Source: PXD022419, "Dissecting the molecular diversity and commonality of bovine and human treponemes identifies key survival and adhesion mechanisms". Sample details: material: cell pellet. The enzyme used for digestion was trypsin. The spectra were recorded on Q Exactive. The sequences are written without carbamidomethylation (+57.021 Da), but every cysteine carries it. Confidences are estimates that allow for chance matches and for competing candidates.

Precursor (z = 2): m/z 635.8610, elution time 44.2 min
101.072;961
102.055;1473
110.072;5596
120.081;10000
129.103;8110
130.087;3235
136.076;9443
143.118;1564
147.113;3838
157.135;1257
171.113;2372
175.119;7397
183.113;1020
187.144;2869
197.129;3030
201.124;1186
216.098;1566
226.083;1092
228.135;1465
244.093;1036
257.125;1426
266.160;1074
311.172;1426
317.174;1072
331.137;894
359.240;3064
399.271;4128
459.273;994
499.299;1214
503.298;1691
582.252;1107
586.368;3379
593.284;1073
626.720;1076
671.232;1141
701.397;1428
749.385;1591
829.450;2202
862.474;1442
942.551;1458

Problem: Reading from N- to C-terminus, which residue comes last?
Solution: Arginine (R)

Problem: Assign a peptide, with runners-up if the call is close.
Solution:
- ITNLQDNIALR (near certain)

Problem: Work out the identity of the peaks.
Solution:
101.072: imm. Q
175.119: y1
187.144: a2
197.129: b2-H2O
311.172: b3-H2O
359.240: y3
586.368: y5
701.397: y6
829.450: y7
942.551: y8